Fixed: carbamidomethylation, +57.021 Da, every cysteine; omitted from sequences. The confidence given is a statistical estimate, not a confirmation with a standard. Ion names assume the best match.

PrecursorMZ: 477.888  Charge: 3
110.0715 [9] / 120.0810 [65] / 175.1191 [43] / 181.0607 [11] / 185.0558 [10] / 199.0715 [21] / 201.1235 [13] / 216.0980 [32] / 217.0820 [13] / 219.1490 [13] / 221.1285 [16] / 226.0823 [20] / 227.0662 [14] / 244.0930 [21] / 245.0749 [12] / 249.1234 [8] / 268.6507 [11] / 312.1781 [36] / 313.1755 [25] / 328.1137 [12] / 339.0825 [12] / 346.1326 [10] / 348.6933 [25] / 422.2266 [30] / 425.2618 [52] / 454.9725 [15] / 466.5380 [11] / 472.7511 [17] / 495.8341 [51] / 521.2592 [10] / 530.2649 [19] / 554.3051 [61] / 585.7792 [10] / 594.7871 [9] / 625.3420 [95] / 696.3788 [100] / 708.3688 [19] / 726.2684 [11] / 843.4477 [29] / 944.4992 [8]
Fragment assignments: y6 (696.38), y5 (625.34), immonium F (120.08), y4 (554.31), y3 (425.26), y1 (175.12), y2 (312.18), a2 (216.10), y7^2+ (422.23), y7 (843.45), y5^2+ (313.18), y6^2+ (348.69), b2 (244.09), int(DT-18) (199.07), b2-18 (226.08), y9^2+ (530.26), y8^2+ (472.75), int(TF-28) (221.13), b2-17 (227.07), int(DT) (217.08), int(ED) (245.07), y4-18^2+ (268.65), y10-18^2+ (585.78), y9-18^2+ (521.26), y10^2+ (594.79), immonium H (110.07), y8 (944.50), int(TF) (249.12)
Possible sequences:
#1 N[Deamidated]QEDTFAAELHR (confidence 85%)
#2 NQ[Deamidated]EDTFAAELHR (confidence 15%)
The site of the modification is ambiguous.
Mods: deamidation on N1
Backbone bonds with an ion: 10 of 11
Protein: Gamma-tubulin complex component 4 (TUBGCP4, Q9UGJ1)
Location: 302-313
Taxon: Homo sapiens
Neutral mass: 1430.642 Da
Stretches of unproven order: N1-Q2

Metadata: This sample is of Homo sapiens origin. Peptides were produced with trypsin as the protease. Dissociation method: HCD.